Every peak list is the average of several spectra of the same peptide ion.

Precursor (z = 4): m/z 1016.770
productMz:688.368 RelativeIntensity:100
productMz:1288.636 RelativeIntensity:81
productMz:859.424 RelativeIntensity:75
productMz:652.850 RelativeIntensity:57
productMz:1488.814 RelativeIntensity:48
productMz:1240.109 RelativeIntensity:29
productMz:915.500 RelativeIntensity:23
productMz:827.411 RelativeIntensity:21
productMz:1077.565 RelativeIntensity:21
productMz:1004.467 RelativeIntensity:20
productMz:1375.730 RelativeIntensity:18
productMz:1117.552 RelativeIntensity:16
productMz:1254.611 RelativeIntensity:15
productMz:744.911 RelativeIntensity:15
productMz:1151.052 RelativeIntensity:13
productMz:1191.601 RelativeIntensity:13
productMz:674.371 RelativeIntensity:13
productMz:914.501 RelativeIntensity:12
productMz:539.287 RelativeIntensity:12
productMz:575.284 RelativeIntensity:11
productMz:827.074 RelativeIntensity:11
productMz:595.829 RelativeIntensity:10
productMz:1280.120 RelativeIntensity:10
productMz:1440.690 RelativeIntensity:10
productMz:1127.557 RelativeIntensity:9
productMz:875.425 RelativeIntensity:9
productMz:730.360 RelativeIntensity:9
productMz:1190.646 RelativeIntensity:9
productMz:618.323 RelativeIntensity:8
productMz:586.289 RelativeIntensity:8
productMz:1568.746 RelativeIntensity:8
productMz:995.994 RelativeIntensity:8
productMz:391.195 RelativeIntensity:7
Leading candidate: LLWLNHHYINALPPEYVATHLQWHIEQENIDTR
Confidence: very high, 99%
Could also be: nothing close
Modifications: none; Elemental formula: C188H275N51O51; Bonds covered: 16 of 32; From protein: Glutamate--tRNA ligase (gltX, P04805); Location: 303-335; Order not shown by the fragments: L1-H7, P14-V17, A18-L21, Q27-E28, N29-I30, D31-R33
Ion assignments: y3 391.195, b8^2 539.287, internal-PPEYV 586.289, b9^2 595.829, y5 618.323, b10^2 652.850, b11^2 688.368, b12^2 744.911, y20^3 827.074, y20^3+i 827.411, y21^3 859.424, y7 875.425, b7 914.501, y16^2 995.994, y8 1004.467, b8 1077.565, y9 1117.552, b9 1190.646, y20^2 1240.109, y10 1254.611, y21-NH3^2 1280.120, y21^2 1288.636, b11 1375.730, y11 1440.690, b12 1488.814, y12 1568.746

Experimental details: Organism of origin: Escherichia coli. The fragments were produced by HCD.